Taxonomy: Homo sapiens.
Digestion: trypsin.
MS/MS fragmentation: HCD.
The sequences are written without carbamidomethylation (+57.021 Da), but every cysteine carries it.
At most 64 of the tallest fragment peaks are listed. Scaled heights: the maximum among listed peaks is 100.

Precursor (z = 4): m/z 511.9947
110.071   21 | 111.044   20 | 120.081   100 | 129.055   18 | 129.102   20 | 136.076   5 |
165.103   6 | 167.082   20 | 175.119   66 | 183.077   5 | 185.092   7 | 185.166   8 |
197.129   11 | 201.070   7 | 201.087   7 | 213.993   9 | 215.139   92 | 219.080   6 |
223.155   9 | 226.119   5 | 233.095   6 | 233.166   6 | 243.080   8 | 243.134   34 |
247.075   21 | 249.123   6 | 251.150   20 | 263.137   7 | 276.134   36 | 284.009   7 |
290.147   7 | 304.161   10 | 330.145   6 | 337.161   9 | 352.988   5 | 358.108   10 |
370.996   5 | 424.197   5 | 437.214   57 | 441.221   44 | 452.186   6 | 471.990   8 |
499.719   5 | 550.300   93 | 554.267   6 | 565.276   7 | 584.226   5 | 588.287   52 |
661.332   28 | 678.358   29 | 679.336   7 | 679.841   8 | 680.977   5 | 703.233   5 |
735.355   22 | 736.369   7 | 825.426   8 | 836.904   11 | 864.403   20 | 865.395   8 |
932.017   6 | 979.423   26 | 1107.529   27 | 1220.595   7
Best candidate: LEMDAQHIKDEFFHER [near certain]
Share of listed intensity explained: 54%
Backbone bonds with an ion: 11 of 15
Protein: GRIP and coiled-coil domain-containing protein 2 (GCC2, Q8IWJ2)
Position in protein: 365-380
Taxon: Homo sapiens
Observed mass: 2043.950 Da
Order not shown by the fragments: L1-E2, M3-Q6
Fragment assignments:
- y1, 175.12
- y2, 304.16
- y3, 441.22
- y4, 588.29
- y5, 735.36
- y6, 864.40
- y7, 979.42
- y8, 1107.53
- y8(2+), 554.27
- y9, 1220.60
- y10(2+), 679.34
- b2, 243.13
- y3-NH3, 424.20
- a2, 215.14
- MD-CO internal, 219.08
- HI-CO internal, 223.16
- MD internal, 247.08
- HI internal, 251.15
- AQH internal, 337.16
- DAQH internal, 452.19
- imm(H), 110.07
- imm(F), 120.08
- y10(2+) isotope, 679.84